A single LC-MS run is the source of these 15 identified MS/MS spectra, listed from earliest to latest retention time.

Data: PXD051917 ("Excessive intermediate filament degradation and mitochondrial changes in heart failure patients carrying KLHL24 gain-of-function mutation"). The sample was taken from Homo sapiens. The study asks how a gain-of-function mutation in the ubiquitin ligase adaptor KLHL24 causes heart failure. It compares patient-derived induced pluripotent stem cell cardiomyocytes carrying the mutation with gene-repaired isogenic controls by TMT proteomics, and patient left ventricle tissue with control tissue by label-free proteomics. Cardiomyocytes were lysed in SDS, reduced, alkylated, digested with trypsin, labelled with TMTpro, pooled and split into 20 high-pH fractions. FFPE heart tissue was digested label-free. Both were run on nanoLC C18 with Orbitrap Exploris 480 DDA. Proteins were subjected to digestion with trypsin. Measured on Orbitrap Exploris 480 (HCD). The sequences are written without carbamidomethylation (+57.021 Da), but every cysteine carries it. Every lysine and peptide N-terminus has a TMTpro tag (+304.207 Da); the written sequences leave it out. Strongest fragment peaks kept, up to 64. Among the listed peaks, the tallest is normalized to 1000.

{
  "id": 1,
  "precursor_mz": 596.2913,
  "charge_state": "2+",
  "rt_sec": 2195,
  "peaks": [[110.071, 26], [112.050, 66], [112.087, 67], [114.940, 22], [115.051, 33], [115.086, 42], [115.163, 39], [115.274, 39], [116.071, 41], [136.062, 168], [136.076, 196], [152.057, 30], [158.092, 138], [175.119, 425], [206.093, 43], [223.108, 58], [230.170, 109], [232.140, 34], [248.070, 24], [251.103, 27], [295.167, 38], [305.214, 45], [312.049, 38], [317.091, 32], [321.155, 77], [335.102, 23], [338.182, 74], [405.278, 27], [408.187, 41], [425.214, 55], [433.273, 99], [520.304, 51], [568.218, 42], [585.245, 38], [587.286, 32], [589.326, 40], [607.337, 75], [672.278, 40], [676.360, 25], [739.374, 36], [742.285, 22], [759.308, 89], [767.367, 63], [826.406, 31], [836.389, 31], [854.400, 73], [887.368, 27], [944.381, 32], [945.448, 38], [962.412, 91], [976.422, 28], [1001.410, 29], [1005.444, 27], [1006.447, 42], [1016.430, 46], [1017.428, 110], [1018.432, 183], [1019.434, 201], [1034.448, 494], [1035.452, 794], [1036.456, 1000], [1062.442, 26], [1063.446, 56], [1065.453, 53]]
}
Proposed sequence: QSSCSYR
Estimated probability: 0.99
Modified residues: only the fixed ones; Precursor mass error: +0.5 ppm; Cleavages seen: 6 of 6; Order not fixed by the main ion series: none
Ion assignments:
mz,ion
175.119,y1
338.182,y2
425.214,y3
585.245,y4
672.278,y5
759.308,y6
433.273,b1
520.304,b2
607.337,b3
767.367,b4
854.400,b5
158.092,y1-NH3
321.155,y2-NH3
408.187,y3-NH3
568.218,y4-NH3
742.285,y6-NH3
589.326,b3-H2O
836.389,b5-H2O
405.278,a1
739.374,a4
826.406,a5
587.286,parent-H2O++
317.091,SSC-H2O internal
335.102,SSC internal
112.087,immonium R-NH3
136.076,immonium Y
305.214,tag ion

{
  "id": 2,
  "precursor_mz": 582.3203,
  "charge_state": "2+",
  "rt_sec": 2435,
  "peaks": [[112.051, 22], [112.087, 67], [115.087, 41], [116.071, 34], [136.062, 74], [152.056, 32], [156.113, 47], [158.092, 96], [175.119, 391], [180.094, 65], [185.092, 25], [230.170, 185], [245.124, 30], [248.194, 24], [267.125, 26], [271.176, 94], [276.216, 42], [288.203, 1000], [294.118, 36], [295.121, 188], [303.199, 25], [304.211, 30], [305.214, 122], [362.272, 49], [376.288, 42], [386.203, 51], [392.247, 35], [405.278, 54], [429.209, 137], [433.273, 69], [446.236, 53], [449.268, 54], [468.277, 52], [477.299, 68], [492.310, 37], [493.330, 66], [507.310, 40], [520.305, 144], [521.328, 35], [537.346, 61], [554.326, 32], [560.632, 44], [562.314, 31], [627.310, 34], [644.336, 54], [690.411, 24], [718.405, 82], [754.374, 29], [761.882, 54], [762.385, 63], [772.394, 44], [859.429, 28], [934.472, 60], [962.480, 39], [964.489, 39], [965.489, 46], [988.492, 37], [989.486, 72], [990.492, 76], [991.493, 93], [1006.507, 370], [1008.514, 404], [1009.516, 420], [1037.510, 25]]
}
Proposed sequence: SGAPTPSSR
Estimated probability: 0.98
Modified residues: only the fixed ones; Precursor mass error: -0.6 ppm; Cleavages seen: 5 of 8; Order not fixed by the main ion series: P4-T5, P6-S8
Ion assignments:
mz,ion
175.119,y1
446.236,y4
644.336,y6
772.394,y8
392.247,b1
449.268,b2
520.305,b3
718.405,b5
158.092,y1-NH3
245.124,y2-NH3
429.209,y4-NH3
627.310,y6-NH3
492.310,a3
690.411,a5
112.087,immonium R-NH3
305.214,tag ion

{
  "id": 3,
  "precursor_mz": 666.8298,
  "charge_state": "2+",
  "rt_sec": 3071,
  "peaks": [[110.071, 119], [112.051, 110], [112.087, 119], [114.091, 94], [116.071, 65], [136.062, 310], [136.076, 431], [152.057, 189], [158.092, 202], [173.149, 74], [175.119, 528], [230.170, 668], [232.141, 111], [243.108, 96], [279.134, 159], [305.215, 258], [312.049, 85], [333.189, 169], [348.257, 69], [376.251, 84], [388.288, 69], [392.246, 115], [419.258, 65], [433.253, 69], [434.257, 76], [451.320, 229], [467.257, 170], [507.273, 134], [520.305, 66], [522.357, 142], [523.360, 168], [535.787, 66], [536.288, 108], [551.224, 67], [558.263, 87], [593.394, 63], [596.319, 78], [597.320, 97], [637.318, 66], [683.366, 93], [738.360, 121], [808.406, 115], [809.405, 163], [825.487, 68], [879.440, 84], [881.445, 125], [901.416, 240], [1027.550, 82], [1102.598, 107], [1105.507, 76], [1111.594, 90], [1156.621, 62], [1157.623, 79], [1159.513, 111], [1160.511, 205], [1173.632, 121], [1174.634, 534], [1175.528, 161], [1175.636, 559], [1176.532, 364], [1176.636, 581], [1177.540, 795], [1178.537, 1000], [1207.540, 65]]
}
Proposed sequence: NTYVCSER
Estimated probability: 0.90
Modified residues: only the fixed ones; Precursor mass error: -1.0 ppm; Cleavages seen: 5 of 7; Order not fixed by the main ion series: C5-E7
Ion assignments:
mz,ion
175.119,y1
551.224,y4
419.258,b1
520.305,b2
683.366,b3
158.092,y1-NH3
112.087,immonium R-NH3
136.076,immonium Y
305.215,tag ion

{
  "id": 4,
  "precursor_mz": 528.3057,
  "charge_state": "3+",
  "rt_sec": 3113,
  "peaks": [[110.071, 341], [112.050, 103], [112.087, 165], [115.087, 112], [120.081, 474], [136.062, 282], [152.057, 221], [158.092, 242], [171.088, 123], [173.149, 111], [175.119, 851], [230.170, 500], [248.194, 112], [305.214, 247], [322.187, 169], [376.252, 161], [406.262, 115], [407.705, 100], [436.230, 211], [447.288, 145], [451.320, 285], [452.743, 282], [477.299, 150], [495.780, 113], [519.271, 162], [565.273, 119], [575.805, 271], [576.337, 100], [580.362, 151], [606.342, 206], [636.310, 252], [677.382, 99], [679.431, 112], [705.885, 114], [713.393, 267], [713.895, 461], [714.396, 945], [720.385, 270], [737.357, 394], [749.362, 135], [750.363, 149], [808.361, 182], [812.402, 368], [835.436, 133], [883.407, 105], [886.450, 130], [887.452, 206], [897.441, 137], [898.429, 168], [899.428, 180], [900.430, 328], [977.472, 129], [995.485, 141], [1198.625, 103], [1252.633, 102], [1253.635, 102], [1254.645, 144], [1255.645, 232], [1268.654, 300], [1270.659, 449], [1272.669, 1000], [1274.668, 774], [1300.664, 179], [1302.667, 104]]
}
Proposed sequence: AAERGDVEK
Estimated probability: 0.90
Modified residues: only the fixed ones; Precursor mass error: -1.2 ppm; Cleavages seen: 6 of 8; Order not fixed by the main ion series: R4-D6
Ion assignments:
mz,ion
451.320,y1
580.362,y2
679.431,y3
376.252,b1
447.288,b2
576.337,b3
452.743,b6++
495.780,y6-NH3++
887.452,b6-NH3
112.087,immonium R-NH3
305.214,tag ion

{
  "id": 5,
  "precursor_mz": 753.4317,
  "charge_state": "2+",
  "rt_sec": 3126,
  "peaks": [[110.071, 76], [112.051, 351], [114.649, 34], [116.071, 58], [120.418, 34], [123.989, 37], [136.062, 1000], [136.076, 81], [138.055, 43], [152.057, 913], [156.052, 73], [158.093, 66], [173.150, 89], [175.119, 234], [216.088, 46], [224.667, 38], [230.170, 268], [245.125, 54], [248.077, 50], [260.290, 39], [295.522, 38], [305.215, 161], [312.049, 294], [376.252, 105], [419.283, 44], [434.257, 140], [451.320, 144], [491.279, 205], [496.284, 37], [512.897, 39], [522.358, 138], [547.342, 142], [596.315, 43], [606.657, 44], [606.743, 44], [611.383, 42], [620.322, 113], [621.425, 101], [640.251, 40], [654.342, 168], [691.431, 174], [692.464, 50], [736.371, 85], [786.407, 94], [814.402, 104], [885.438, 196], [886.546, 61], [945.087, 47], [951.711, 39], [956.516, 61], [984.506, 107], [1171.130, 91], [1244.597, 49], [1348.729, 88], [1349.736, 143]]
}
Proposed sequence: AEDGHAVAK
Estimated probability: 0.98
Modified residues: only the fixed ones; Precursor mass error: -0.4 ppm; Cleavages seen: 6 of 8; Order not fixed by the main ion series: E2-D3, G4-H5
Ion assignments:
mz,ion
451.320,y1
522.358,y2
621.425,y3
692.464,y4
886.546,y6
376.252,b1
620.322,b3
814.402,b5
885.438,b6
984.506,b7
786.407,a5
956.516,a7
110.071,immonium H
305.215,tag ion

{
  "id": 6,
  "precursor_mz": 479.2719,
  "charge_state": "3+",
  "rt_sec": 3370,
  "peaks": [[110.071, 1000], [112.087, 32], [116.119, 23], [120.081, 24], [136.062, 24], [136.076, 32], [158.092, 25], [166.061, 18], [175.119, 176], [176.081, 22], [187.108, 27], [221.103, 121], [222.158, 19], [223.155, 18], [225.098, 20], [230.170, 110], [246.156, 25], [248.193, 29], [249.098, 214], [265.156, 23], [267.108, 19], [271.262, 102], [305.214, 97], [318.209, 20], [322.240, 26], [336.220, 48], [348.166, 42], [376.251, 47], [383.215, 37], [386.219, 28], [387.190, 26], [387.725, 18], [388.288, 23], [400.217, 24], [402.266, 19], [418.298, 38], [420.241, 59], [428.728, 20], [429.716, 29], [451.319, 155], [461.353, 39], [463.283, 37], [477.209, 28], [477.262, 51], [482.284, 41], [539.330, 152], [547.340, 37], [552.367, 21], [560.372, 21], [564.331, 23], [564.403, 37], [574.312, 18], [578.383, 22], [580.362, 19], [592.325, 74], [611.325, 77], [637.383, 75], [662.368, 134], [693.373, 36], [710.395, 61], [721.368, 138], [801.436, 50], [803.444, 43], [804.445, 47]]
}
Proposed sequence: LEDHGEK
Estimated probability: 0.99
Modified residues: only the fixed ones; Precursor mass error: -1.8 ppm; Cleavages seen: 6 of 6; Order not fixed by the main ion series: none
Ion assignments:
mz,ion
451.319,y1
580.362,y2
637.383,y3
387.725,y4++
418.298,b1
547.340,b2
662.368,b3
400.217,b4++
428.728,b5++
110.071,immonium H
305.214,tag ion

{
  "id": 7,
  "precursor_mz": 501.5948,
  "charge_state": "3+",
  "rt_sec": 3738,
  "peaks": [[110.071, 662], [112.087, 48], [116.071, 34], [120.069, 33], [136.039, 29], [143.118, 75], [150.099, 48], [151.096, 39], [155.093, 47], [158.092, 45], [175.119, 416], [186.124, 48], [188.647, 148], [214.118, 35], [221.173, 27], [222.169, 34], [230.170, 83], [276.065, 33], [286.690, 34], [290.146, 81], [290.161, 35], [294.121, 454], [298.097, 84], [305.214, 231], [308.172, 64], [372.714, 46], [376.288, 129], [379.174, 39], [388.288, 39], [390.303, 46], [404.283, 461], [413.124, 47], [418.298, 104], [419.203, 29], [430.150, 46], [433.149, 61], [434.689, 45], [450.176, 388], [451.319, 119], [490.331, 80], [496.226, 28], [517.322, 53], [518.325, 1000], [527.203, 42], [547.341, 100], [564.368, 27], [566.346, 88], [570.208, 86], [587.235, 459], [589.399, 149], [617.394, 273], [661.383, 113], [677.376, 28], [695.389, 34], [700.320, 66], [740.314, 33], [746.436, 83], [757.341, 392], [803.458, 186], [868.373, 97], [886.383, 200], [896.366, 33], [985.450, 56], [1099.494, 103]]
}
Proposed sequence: VNVEGIHCDR
Estimated probability: 0.99
Modified residues: only the fixed ones; Precursor mass error: -0.4 ppm; Cleavages seen: 9 of 9; Order not fixed by the main ion series: none
Ion assignments:
mz,ion
175.119,y1
290.146,y2
450.176,y3
587.235,y4
294.121,y4++
700.320,y5
757.341,y6
379.174,y6++
886.383,y7
985.450,y8
1099.494,y9
404.283,b1
518.325,b2
617.394,b3
746.436,b4
803.458,b5
158.092,y1-NH3
433.149,y3-NH3
570.208,y4-NH3
740.314,y6-NH3
868.373,y7-H2O
434.689,y7-H2O++
376.288,a1
490.331,a2
589.399,a3
186.124,NV-CO internal
214.118,NV internal
276.065,CD internal
298.097,HC internal
308.172,GIH internal
413.124,HCD internal
110.071,immonium H
112.087,immonium R-NH3
305.214,tag ion

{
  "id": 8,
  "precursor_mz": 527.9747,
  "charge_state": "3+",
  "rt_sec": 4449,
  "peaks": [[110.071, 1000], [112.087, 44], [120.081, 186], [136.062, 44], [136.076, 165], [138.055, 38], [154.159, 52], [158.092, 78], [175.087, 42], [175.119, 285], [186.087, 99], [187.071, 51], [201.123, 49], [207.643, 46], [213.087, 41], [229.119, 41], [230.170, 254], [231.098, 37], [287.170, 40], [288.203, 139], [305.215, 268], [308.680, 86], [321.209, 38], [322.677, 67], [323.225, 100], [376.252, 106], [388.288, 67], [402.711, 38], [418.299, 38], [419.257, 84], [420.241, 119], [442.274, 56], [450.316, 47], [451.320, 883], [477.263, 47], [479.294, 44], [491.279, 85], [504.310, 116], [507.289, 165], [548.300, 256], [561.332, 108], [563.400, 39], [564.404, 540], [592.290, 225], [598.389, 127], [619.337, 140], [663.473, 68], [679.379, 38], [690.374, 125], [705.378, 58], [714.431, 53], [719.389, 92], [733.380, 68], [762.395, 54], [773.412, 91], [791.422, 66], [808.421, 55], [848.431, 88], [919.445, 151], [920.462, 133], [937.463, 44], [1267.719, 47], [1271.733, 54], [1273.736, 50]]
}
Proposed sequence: NEANADVLK
Estimated probability: 0.99
Modified residues: only the fixed ones; Precursor mass error: +0.2 ppm; Cleavages seen: 7 of 8; Order not fixed by the main ion series: A5-D6
Ion assignments:
mz,ion
451.320,y1
564.404,y2
663.473,y3
419.257,b1
548.300,b2
619.337,b3
733.380,b4
919.445,b6
305.215,tag ion

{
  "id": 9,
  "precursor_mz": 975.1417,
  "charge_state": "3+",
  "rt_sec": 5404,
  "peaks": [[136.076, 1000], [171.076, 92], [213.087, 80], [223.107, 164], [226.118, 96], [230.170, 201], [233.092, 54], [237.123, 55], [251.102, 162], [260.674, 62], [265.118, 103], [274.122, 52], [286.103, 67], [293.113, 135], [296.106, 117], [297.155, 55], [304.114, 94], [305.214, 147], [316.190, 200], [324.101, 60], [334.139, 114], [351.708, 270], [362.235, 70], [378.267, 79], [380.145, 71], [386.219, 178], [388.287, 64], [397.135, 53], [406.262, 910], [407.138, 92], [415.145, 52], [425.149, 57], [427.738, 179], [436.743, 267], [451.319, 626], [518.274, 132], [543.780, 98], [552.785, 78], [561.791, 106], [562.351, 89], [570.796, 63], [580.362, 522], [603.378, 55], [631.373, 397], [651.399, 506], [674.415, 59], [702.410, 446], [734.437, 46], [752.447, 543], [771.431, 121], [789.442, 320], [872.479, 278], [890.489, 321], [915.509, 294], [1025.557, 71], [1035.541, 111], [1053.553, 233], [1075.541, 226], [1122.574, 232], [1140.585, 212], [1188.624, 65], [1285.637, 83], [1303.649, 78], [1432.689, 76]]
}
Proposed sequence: TPQASTYSYETSDLCYTAEK
Estimated probability: 0.99
Modified residues: only the fixed ones; Precursor mass error: -2.0 ppm; Cleavages seen: 16 of 19; Order not fixed by the main ion series: P2-Q3, T11-D13
Ion assignments:
mz,ion
451.319,y1
580.362,y2
651.399,y3
752.447,y4
915.509,y5
1075.541,y6
1188.624,y7
406.262,b1
631.373,b3
702.410,b4
789.442,b5
890.489,b6
1053.553,b7
1140.585,b8
1303.649,b9
1432.689,b10
562.351,y2-H2O
734.437,y4-H2O
771.431,b5-H2O
872.479,b6-H2O
1035.541,b7-H2O
1122.574,b8-H2O
1285.637,b9-H2O
378.267,a1
603.378,a3
674.415,a4
1025.557,a7
223.107,YS-CO internal
226.118,PQ internal
233.092,YS-H2O internal
237.123,TY-CO internal
251.102,YS internal
265.118,TY internal
274.122,LC internal
286.103,TSD-H2O internal
293.113,YE internal
296.106,CY-CO internal
297.155,PQA internal
304.114,TSD internal
324.101,CY internal
380.145,SYE internal
407.138,CYT-H2O internal
425.149,CYT internal
136.076,immonium Y
305.214,tag ion

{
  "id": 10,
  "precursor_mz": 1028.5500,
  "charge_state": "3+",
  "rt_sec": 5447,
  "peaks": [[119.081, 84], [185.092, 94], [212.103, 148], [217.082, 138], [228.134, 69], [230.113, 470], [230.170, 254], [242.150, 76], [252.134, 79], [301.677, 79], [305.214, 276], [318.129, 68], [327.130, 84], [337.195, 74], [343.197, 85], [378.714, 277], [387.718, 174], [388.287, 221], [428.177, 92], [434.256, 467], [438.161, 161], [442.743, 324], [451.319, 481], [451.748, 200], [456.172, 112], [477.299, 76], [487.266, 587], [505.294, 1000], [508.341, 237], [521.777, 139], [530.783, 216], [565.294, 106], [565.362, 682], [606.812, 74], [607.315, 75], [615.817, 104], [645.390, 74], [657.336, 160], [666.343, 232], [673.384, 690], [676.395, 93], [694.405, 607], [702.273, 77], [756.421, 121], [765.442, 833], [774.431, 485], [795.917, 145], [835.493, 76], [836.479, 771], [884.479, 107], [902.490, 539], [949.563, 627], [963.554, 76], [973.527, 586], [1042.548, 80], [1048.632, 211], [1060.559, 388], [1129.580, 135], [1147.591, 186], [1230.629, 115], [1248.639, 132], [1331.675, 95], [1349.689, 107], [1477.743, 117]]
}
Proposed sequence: EAPATQASSTTQLTDTQVLAAENK
Estimated probability: 0.99
Modified residues: only the fixed ones; Precursor mass error: +0.1 ppm; Cleavages seen: 18 of 23; Order not fixed by the main ion series: P3-A4, L13-Q17
Ion assignments:
mz,ion
451.319,y1
565.362,y2
694.405,y3
765.442,y4
836.479,y5
949.563,y6
1048.632,y7
434.256,b1
505.294,b2
673.384,b4
774.431,b5
902.490,b6
973.527,b7
1060.559,b8
1147.591,b9
1248.639,b10
1349.689,b11
1477.743,b12
676.395,y3-H2O
756.421,b5-H2O
884.479,b6-H2O
1042.548,b8-H2O
1129.580,b9-H2O
1230.629,b10-H2O
1331.675,b11-H2O
477.299,a2
645.390,a4
212.103,TQ-H2O internal
217.082,TD internal
228.134,QV internal
230.113,TQ internal
242.150,QL internal
318.129,TDT internal
343.197,TQL internal
305.214,tag ion

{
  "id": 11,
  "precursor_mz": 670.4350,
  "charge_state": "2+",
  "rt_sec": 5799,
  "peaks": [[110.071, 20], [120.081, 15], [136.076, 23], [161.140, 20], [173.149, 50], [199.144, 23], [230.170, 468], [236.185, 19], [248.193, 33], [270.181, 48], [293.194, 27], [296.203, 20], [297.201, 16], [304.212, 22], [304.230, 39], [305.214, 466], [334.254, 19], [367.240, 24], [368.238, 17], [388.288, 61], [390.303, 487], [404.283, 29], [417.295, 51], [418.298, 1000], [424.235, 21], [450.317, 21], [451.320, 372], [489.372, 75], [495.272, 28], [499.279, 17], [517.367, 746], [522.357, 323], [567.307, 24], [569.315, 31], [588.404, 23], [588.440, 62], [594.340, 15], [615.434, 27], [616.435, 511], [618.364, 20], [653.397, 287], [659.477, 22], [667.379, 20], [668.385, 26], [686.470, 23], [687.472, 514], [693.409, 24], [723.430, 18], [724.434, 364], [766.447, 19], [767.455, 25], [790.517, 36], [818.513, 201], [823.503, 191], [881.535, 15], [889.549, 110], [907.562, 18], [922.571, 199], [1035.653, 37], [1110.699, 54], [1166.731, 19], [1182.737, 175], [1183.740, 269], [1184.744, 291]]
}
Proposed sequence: IVVAMAK
Estimated probability: 0.99
Modified residues: only the fixed ones; Precursor mass error: +0.0 ppm; Cleavages seen: 6 of 6; Order not fixed by the main ion series: none
Ion assignments:
mz,ion
451.320,y1
522.357,y2
653.397,y3
724.434,y4
823.503,y5
922.571,y6
418.298,b1
517.367,b2
616.435,b3
687.472,b4
818.513,b5
889.549,b6
390.303,a1
489.372,a2
588.440,a3
659.477,a4
790.517,a5
199.144,VV internal
270.181,VVA internal
305.214,tag ion

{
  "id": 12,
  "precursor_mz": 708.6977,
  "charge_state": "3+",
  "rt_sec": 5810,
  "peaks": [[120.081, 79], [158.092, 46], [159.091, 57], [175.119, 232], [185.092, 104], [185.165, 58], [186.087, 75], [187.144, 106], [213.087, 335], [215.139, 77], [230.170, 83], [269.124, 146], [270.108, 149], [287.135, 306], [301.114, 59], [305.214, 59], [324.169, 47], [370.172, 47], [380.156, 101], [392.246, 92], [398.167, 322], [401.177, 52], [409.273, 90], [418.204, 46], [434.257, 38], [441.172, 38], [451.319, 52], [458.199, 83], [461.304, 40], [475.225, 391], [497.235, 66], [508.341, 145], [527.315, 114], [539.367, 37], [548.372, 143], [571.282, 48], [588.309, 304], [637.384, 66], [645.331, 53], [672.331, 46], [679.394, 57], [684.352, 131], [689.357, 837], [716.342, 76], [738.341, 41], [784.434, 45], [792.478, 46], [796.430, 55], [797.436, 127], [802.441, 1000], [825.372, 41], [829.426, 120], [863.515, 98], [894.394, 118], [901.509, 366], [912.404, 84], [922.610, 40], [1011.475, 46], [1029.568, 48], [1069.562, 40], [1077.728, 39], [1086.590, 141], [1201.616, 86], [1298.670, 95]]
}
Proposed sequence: ESCGSSVLTDFEGK
Estimated probability: 0.90
Modified residues: only the fixed ones; Precursor mass error: +0.5 ppm; Cleavages seen: 8 of 13; Order not fixed by the main ion series: S2-G4, L8-F11
Ion assignments:
mz,ion
451.319,y1
508.341,y2
637.384,y3
434.257,b1
738.341,b4
825.372,b5
912.404,b6
1011.475,b7
894.394,b6-H2O
120.081,immonium F
305.214,tag ion
Probably mixed in: STVSLAWPKPK/3 at m/z 709.44, with y2 548.372, b4 679.394, b5 792.478, b6 863.515, y4 1077.728

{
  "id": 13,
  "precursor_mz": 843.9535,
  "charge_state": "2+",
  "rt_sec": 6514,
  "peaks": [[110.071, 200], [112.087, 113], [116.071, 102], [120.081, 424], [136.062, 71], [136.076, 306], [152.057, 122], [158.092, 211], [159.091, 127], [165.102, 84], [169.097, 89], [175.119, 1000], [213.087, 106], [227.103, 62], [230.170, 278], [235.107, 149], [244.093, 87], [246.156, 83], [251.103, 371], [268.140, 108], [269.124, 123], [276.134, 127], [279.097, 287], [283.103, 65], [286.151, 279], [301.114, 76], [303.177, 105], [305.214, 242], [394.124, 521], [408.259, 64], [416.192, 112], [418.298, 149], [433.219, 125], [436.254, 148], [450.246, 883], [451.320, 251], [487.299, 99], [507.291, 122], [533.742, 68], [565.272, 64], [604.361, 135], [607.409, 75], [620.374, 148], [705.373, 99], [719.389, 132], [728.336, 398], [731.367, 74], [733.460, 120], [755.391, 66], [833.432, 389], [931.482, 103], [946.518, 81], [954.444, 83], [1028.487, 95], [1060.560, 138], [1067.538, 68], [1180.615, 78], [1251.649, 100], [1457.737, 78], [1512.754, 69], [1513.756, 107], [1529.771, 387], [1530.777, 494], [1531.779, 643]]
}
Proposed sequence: MALLASNSCFIR
Estimated probability: 0.90
Modified residues: only the fixed ones; Precursor mass error: +0.4 ppm; Cleavages seen: 5 of 11; Order not fixed by the main ion series: A5-I11
Ion assignments:
mz,ion
175.119,y1
954.444,y8
1067.538,y9
1180.615,y10
1251.649,y11
436.254,b1
507.291,b2
620.374,b3
733.460,b4
158.092,y1-NH3
408.259,a1
112.087,immonium R-NH3
120.081,immonium F
305.214,tag ion

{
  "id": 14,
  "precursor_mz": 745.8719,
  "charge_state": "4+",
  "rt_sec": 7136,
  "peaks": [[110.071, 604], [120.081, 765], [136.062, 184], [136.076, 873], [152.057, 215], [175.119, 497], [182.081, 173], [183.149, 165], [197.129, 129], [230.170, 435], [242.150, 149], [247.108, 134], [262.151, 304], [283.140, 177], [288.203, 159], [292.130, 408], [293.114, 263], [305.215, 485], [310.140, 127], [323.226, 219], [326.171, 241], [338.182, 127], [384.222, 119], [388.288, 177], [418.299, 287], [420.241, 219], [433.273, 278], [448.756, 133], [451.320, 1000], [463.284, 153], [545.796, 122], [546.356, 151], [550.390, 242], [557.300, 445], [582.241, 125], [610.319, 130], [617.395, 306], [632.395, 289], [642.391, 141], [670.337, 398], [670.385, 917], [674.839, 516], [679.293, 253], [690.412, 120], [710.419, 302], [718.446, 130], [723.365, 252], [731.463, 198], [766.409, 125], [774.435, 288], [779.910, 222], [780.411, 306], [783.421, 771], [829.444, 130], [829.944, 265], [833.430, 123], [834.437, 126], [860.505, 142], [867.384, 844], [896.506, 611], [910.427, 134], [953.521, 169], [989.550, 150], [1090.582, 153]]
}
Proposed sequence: LVDVEEMNYMAAEGEGEVCVK
Estimated probability: 0.90
Modified residues: only the fixed ones; Precursor mass error: +2.0 ppm; Cleavages seen: 8 of 20; Order not fixed by the main ion series: V2-D3, M7-V18
Ion assignments:
mz,ion
451.320,y1
550.390,y2
710.419,y3
418.299,b1
632.395,b3
731.463,b4
860.505,b5
989.550,b6
136.076,immonium Y
305.215,tag ion

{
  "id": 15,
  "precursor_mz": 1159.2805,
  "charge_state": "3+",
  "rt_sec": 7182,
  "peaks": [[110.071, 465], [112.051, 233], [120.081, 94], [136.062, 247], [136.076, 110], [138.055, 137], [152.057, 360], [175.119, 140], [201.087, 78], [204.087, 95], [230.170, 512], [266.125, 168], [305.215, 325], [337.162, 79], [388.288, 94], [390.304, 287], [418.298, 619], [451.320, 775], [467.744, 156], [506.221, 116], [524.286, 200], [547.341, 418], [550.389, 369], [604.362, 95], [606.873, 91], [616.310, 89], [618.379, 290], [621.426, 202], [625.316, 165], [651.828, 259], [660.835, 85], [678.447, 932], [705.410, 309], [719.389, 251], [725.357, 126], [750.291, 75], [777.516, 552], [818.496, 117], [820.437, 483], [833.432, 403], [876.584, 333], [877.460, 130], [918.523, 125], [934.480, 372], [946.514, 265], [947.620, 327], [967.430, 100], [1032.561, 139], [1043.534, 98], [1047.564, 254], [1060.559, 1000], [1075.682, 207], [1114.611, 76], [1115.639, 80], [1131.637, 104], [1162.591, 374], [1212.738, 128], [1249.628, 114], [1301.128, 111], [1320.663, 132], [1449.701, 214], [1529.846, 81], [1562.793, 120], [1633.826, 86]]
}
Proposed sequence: LEASDGGLDSAELAAELGMEHQAVVGAVK
Estimated probability: 0.99
Modified residues: only the fixed ones; Precursor mass error: +1.0 ppm; Cleavages seen: 24 of 28; Order not fixed by the main ion series: A15-L17, G18-E20
Ion assignments:
mz,ion
451.320,y1
550.389,y2
621.426,y3
678.447,y4
777.516,y5
876.584,y6
947.620,y7
1075.682,y8
1212.738,y9
606.873,y9++
1529.846,y12
418.298,b1
547.341,b2
618.379,b3
705.410,b4
820.437,b5
877.460,b6
934.480,b7
1047.564,b8
1162.591,b9
1249.628,b10
1320.663,b11
1449.701,b12
1562.793,b13
1633.826,b14
390.304,a1
201.087,EA internal
266.125,HQ internal
337.162,HQA internal
110.071,immonium H
305.215,tag ion